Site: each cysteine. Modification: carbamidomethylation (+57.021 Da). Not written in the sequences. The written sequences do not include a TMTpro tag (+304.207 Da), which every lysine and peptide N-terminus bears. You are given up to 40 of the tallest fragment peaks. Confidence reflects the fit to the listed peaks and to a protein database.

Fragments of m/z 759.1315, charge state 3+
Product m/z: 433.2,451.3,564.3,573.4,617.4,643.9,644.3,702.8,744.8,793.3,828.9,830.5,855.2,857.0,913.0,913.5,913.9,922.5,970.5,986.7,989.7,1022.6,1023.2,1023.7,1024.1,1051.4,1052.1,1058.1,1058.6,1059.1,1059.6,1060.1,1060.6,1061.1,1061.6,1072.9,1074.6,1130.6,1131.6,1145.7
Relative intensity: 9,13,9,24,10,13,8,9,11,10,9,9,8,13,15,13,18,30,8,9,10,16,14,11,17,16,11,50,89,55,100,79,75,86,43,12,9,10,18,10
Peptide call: QLAWLVDRPNTLIK 90%
Formula: C93[13C]14H177N23[15N]4O26 | Calculated mass: 2274.3709 Da | Share of listed intensity explained: 17% | Organism: Streptomyces formicae | Precursor neutral mass: 2274.373 Da | Order not fixed by the main ion series: L2-A3, W4-D7, P9-L12
Ion assignments: 451.3: y1, 564.3: y2, 989.7: y6, 1145.7: y7, 573.4: y7^2+, 830.5: y11^2+, 922.5: y13^2+, 433.2: b1, 617.4: b3, 1130.6: b7, 643.9: b8^2+, 913.0: b13^2+ or y13-H2O^2+

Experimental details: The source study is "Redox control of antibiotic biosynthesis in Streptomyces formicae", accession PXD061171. Sample organism: Streptomyces formicae. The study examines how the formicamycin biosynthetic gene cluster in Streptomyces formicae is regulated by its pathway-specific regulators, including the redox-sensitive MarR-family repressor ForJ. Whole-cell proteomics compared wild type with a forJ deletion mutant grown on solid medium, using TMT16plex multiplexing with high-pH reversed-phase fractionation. The sample: material: whole-cell biomass; medium: SFM agar; time: 5 days growth. The digestion used trypsin. The fragmentation method was CID, and the measurements were made on Orbitrap Eclipse. Fragment m/z values are accurate only to about 0.5.